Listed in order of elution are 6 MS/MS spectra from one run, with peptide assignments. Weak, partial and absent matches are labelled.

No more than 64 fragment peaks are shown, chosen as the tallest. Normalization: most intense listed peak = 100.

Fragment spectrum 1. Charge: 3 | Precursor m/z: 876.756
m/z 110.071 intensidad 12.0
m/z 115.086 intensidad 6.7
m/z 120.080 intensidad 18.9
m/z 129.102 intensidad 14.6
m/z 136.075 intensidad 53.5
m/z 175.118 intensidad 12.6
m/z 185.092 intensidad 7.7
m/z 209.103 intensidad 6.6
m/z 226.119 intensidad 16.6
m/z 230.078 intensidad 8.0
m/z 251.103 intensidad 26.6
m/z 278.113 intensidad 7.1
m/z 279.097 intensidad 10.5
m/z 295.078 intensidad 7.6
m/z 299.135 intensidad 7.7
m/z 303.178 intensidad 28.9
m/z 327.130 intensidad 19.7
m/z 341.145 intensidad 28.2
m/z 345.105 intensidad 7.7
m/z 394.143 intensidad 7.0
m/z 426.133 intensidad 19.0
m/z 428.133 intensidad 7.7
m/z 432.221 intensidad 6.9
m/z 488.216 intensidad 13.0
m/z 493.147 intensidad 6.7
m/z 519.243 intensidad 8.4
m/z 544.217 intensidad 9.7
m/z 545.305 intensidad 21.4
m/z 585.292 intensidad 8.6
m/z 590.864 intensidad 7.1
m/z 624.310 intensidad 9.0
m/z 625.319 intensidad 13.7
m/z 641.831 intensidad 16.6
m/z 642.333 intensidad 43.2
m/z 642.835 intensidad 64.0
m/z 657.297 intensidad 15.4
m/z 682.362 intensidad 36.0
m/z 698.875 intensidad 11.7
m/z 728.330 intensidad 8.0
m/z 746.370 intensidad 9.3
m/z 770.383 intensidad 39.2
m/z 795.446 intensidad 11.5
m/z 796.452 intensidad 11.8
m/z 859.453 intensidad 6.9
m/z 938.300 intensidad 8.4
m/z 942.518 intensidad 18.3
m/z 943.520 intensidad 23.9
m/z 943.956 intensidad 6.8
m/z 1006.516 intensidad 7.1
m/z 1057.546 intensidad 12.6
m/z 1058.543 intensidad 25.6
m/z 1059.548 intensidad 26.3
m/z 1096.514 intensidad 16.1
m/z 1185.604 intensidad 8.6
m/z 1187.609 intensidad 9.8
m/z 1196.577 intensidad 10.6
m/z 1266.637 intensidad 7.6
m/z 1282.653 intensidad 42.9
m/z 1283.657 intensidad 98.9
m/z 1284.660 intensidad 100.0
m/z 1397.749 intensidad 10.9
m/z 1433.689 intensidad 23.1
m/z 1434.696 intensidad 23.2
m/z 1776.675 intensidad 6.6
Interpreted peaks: 519.243 (y4); 746.370 (y6 +NL); 859.453 (y7 +L); 1006.516 (y8 +F); 1433.689 (y12); 209.103 (b2 +AH); 544.217 (b5 +GDY); 657.297 (b6 +I); 770.383 (b7 +L); 1096.514 (b10 +PDN); 129.102 (y1-H2O); 110.071 (immonium H); 120.080 (immonium F); 136.075 (immonium Y); 1434.696 (y12 isotope)
Rank 1: AHGDYILPDNVPSNEFLNLE(+14.02)NDK
Chance of being right: 0.30
Runners-up: AHGDYILPDNVPSNEFLNLEND(+14.02)K (prob. 0.10)

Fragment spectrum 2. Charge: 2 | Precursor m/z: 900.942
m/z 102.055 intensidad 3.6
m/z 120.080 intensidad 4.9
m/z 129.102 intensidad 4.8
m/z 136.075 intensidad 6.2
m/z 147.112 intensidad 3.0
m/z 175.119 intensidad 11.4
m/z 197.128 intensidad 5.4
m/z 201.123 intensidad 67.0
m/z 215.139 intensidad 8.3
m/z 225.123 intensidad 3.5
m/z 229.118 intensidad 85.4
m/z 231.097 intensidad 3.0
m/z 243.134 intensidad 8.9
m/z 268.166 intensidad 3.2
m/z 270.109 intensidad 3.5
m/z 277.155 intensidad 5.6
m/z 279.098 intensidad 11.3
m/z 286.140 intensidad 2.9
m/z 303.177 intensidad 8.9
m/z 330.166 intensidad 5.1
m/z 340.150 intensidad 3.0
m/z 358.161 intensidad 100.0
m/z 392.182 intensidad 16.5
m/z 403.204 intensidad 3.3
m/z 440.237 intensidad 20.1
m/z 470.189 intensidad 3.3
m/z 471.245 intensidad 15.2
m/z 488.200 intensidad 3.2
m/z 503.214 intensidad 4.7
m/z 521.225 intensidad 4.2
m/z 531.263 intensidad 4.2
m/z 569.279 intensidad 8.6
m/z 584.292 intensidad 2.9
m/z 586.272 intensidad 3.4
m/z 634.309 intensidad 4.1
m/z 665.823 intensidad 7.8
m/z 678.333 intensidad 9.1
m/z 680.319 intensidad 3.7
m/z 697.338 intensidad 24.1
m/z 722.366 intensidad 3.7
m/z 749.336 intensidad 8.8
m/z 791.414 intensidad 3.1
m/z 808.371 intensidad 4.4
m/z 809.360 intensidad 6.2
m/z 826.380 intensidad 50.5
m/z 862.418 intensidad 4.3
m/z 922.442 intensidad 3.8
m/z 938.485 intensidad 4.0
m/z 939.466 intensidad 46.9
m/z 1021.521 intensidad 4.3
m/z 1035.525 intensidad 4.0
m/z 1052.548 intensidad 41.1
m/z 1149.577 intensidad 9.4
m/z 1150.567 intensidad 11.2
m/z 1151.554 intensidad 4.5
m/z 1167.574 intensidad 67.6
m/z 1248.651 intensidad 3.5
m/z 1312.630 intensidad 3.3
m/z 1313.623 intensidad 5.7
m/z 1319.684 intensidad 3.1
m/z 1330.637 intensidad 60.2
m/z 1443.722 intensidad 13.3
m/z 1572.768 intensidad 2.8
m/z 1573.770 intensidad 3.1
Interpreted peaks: none
Rank 1: no confident match

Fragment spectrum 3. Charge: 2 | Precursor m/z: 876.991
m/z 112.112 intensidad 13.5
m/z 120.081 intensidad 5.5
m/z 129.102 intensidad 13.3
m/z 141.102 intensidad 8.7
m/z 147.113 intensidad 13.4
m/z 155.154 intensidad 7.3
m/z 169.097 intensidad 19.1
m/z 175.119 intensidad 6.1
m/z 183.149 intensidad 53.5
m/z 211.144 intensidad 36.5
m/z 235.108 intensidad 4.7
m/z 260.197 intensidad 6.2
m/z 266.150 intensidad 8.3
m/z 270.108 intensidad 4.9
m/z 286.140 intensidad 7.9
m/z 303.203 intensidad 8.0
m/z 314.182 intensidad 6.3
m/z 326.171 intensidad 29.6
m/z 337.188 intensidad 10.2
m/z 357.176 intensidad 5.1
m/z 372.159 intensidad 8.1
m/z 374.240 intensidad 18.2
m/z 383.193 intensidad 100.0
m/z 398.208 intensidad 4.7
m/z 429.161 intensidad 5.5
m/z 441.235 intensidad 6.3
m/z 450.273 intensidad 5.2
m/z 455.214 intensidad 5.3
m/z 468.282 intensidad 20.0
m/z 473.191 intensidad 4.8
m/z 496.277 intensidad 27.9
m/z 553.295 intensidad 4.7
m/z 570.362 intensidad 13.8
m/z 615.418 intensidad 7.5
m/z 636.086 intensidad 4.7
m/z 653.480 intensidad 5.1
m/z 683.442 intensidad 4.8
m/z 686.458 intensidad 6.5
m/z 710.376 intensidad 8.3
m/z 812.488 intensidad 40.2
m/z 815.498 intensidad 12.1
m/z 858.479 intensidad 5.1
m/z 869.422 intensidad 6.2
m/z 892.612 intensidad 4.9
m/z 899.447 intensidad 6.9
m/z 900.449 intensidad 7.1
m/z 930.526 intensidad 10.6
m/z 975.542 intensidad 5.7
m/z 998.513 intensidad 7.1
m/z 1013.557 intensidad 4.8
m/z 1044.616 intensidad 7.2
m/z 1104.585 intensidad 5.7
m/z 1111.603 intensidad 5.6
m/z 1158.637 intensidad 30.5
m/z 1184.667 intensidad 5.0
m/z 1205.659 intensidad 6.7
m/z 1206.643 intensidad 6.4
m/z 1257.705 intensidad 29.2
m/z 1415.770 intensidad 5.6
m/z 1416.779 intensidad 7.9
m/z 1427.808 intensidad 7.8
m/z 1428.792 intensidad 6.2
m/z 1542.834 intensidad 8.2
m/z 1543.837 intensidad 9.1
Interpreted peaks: 147.113 (y1 +K); 260.197 (y2 +L); 615.418 (y5 +NKI); 686.458 (y6 +A); 815.498 (y7 +E); 930.526 (y8 +D); 1158.637 (y10 +DL); 1257.705 (y11 +V); 1427.808 (y13 +GL); 1542.834 (y14 +D); 211.144 (b2 +(+26.02)-IA); 326.171 (b3 +D); 383.193 (b4 +G); 496.277 (b5 +L); 710.376 (b7 +VD); 129.102 (y1-H2O); 112.112 (a1); 183.149 (a2); 468.282 (a5); 286.140 (int. DGL); 314.182 (int. ANK); 357.176 (int. ADGL); 473.191 (int. DLDE); 1543.837 (y14 isotope)
Rank 1: (+26.02)-IADGLVDLDEANKILK
Chance of being right: 0.85

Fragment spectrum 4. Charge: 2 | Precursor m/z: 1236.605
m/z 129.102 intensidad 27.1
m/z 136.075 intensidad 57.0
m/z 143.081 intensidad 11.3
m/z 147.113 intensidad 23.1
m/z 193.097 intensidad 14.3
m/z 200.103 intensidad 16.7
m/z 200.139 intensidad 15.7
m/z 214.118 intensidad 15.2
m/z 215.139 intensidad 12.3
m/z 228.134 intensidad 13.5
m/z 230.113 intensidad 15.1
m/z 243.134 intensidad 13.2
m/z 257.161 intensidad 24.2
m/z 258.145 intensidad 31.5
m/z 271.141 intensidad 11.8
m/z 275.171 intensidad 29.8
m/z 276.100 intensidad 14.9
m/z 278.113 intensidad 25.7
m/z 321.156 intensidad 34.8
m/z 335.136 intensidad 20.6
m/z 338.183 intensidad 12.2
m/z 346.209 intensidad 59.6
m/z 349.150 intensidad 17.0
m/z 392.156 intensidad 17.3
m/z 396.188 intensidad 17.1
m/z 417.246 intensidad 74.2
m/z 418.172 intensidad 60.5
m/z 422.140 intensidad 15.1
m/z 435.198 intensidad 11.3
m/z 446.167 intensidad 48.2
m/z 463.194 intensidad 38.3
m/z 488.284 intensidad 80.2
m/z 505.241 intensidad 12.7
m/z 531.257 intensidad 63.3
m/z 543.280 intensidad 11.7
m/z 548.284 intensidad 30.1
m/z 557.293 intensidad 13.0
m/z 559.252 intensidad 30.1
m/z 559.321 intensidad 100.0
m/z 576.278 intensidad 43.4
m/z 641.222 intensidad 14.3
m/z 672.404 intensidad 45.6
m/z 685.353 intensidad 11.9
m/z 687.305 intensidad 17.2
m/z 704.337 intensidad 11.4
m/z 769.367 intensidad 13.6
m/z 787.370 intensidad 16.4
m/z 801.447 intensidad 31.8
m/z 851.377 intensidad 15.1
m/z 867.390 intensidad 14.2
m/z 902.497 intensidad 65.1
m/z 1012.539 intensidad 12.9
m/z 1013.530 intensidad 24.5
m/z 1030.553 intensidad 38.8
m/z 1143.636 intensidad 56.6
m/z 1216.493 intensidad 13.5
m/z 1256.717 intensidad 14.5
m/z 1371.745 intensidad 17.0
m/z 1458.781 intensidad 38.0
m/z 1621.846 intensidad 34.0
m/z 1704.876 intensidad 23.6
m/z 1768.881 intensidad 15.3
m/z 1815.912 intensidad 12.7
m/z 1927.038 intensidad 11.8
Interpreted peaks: 147.113 (y1 +K); 275.171 (y2 +Q); 346.209 (y3 +A); 417.246 (y4 +A); 488.284 (y5 +A); 559.321 (y6 +A); 672.404 (y7 +I); 801.447 (y8 +E); 902.497 (y9 +T); 1030.553 (y10 +Q); 1143.636 (y11 +L); 1256.717 (y12 +I); 1371.745 (y13 +D); 1458.781 (y14 +S); 1768.881 (y16 +M(+31.99)F); 349.150 (b4); 463.194 (b5 +N); 576.278 (b6 +I); 704.337 (b7 +Q); 1216.493 (b11); 129.102 (y1-H2O); 257.161 (y2-H2O); 258.145 (y2-NH3); 1012.539 (y10-H2O); 1013.530 (y10-NH3); 446.167 (b5-NH3); 559.252 (b6-NH3); 687.305 (b7-NH3); 321.156 (a4); 435.198 (a5); 548.284 (a6); 143.081 (int. AA); 200.103 (int. AQ); 200.139 (int. NI-CO); 214.118 (int. AAA); 215.139 (int. EI-CO); 228.134 (int. NI); 230.113 (int. QT); 243.134 (int. EI); 271.141 (int. AAQ); 278.113 (int. YN); 335.136 (int. GYN); 392.156 (int. GGYN); 136.075 (immonium Y)
Rank 1: AGGYNIQM(+31.99)FSDILQTEIAAAAQK
Chance of being right: 0.90

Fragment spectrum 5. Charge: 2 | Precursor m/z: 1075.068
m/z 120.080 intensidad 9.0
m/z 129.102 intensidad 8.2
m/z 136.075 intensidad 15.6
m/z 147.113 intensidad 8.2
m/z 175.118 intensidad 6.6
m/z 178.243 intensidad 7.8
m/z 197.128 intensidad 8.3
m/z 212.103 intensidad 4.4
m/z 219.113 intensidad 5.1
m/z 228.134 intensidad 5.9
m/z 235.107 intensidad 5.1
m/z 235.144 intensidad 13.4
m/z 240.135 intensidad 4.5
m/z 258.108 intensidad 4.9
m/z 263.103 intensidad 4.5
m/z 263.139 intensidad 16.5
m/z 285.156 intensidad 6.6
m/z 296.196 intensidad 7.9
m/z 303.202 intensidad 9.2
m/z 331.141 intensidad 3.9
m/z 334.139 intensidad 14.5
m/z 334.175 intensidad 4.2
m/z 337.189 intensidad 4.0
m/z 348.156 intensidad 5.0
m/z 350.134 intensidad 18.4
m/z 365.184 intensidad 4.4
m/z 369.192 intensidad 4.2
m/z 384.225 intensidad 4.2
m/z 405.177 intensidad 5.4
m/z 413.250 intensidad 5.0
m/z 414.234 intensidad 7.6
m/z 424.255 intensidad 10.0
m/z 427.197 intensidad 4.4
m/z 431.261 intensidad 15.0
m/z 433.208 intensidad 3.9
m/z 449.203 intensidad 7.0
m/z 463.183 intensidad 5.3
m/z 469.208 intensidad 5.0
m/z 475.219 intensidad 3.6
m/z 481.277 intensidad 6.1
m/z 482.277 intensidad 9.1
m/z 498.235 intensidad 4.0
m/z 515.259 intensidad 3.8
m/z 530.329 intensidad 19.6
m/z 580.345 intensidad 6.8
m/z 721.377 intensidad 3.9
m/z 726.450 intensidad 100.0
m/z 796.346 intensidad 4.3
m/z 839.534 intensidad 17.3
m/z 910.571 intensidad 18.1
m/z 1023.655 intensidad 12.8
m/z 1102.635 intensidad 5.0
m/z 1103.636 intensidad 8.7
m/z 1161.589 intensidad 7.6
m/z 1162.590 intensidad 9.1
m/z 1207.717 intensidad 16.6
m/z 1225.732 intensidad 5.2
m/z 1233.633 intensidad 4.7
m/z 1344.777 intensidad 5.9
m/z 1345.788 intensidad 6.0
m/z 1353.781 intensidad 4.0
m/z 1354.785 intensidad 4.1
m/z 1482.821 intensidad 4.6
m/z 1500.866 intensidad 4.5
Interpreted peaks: 147.113 (y1 +K); 303.202 (y3 +GV); 431.261 (y4 +Q); 530.329 (y5 +V); 726.450 (y7 +PV); 839.534 (y8 +I); 910.571 (y9 +A); 1023.655 (y10 +L); 1225.732 (y11 +W(+15.99)); 1353.781 (y12 +Q); 1482.821 (y13 +E); 263.139 (b2 +VY); 334.175 (b3 +A); 449.203 (b4 +D); 796.346 (b7 +FAE); 129.102 (y1-H2O); 413.250 (y4-H2O); 414.234 (y4-NH3); 235.144 (a2); 197.128 (int. PV); 219.113 (int. FA); 228.134 (int. VQ); 235.107 (int. YA); 258.108 (int. EQ); 263.103 (int. DF); 285.156 (int. VQG); 296.196 (int. PVV); 331.141 (int. QW(+15.99)); 334.139 (int. ADF); 348.156 (int. FAE); 350.134 (int. YAD); 384.225 (int. VVQG); 405.177 (int. ADFA); 424.255 (int. PVVQ); 463.183 (int. DFAE); 481.277 (int. PVVQG); 515.259 (int. QW(+15.99)LA); 580.345 (int. PVVQGV); 120.080 (immonium F); 136.075 (immonium Y); 1354.785 (y12 isotope)
Rank 1: VYADFAEQW(+15.99)LAIPVVQGVK
Chance of being right: 0.90

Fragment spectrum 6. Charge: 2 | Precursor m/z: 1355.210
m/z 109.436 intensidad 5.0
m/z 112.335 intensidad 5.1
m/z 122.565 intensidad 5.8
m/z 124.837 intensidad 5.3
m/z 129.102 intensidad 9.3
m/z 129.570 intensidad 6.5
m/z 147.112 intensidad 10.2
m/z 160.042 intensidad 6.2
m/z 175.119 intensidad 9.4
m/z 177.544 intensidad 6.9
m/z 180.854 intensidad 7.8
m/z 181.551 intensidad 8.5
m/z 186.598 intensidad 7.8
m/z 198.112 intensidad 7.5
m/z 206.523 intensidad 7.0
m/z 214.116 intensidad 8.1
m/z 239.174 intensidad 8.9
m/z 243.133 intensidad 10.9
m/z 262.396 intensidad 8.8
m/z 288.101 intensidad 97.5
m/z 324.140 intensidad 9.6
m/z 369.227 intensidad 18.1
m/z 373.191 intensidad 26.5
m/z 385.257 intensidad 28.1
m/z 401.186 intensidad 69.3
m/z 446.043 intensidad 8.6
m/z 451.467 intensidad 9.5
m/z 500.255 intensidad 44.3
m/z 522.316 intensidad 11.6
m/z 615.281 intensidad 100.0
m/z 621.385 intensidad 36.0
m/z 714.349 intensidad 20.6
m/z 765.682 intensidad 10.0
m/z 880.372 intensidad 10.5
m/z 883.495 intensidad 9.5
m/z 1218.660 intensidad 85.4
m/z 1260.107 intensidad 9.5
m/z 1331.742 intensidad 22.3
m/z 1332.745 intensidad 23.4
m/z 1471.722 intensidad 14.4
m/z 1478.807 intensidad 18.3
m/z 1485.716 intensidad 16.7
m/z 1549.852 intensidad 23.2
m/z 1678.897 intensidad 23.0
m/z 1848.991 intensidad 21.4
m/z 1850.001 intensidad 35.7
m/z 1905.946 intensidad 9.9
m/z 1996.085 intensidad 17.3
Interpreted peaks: 175.119 (y1 +R); 385.257 (y3 +PI); 522.316 (y4 +H); 621.385 (y5 +V); 1218.660 (y11); 1331.742 (y12 +L); 1478.807 (y13 +F); 1549.852 (y14 +A); 1678.897 (y15 +E); 1848.991 (y17 +GI); 288.101 (b3 +(+26.02)-GGM(+15.99)); 401.186 (b4 +I); 500.255 (b5 +V); 615.281 (b6 +D); 714.349 (b7 +V); 373.191 (a4); 243.133 (int. IE); 1332.745 (y12 isotope); 1850.001 (y17 isotope)
Rank 1: (+26.02)-GGM(+15.99)IVDVFGIEAFLPGSQIDVHPIR
Chance of being right: 0.90

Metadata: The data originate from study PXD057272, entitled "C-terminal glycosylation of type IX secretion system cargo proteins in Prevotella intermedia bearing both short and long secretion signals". Sample: Prevotella intermedia ATCC 25611 = DSM 20706. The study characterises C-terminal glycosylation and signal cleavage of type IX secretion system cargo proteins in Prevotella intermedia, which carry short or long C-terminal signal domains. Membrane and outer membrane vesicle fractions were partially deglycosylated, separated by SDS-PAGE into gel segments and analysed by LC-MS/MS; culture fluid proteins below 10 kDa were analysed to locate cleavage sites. Sample conditions: strain: ATCC 25611; medium: brain-heart infusion and tryptic soy broth with hemin, vitamin K and cysteine; time: 24 h growth. Proteolysis: trypsin. Data were collected on Orbitrap Fusion Lumos.